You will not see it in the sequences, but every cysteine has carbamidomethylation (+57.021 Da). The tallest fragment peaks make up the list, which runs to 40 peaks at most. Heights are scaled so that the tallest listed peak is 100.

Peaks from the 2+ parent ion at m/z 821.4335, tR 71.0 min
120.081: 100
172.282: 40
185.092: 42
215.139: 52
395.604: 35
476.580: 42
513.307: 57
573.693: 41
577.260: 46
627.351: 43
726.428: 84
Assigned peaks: imm. F 120.081, a(2) 215.139, y(4) 513.307, y(5) 627.351, y(6) 726.428
Best hit: EIPDSFNLVNPQLR
Confidence: 60%
Lower-ranked matches: another sequence or form, probability 40%
Neutral mass: 1640.852 Da

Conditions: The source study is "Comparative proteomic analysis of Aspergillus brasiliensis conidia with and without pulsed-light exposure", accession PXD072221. Sample: Aspergillus brasiliensis CBS 101740. Shotgun proteomics compared Aspergillus brasiliensis conidia exposed to a high-fluence pulsed-light treatment (xenon lamp) with untreated conidia, to assess molecular alterations such as oxidative damage. Four biological replicates per condition, label-free. Experimental condition: strain: CBS 101740; material: conidia; treatment: untreated control; dose: 0 J/cm2. Proteolysis was carried out with trypsin. MS instrument: Q Exactive HF.